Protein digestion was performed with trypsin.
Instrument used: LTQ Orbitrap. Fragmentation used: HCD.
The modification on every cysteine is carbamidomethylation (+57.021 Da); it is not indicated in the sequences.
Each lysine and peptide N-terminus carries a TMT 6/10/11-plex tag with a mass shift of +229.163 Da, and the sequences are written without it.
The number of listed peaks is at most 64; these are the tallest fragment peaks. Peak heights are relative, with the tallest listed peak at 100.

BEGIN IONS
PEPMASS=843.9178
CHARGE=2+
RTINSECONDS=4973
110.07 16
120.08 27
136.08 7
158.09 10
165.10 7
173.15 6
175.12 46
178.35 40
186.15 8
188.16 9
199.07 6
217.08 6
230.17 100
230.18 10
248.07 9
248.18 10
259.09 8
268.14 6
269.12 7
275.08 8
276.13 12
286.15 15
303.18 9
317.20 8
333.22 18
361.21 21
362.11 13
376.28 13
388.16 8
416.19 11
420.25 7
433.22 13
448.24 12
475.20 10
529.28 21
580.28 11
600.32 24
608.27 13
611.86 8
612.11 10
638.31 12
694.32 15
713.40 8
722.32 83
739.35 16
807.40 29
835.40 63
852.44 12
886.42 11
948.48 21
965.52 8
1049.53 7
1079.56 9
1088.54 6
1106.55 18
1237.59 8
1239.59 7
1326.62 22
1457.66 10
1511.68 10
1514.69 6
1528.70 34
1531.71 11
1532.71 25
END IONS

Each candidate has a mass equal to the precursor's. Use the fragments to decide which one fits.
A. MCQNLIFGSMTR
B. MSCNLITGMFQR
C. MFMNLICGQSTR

B - MSCNLITGMFQR. Matched b and y ions per candidate: 3 for A, 18 for B and 3 for C.

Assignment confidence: 99%
Identified fragments:
F immonium: 120.08
y1-NH3+: 158.09
y1+: 175.12
whole tag: 230.17
internal SC: 248.07
internal CN: 275.08
internal FQ: 276.13
y2-NH3+: 286.15
y2+: 303.18
a1+: 333.22
b1+: 361.21
internal SCN: 362.11
internal CNL: 388.16
a2+: 420.25
y3-NH3+: 433.22
b2+: 448.24
internal SCNL: 475.20
a3+: 580.28
b3+: 608.27
y5+: 638.31
a4+: 694.32
b4+: 722.32
y6+: 739.35
a5+: 807.40
b5+: 835.40
y7+: 852.44
b6+: 948.48
y8+: 965.52
b7+: 1049.53
y9+: 1079.56
b8-H2O+: 1088.54
b8+: 1106.55
b9+: 1237.59
y10+: 1239.59
y11+: 1326.62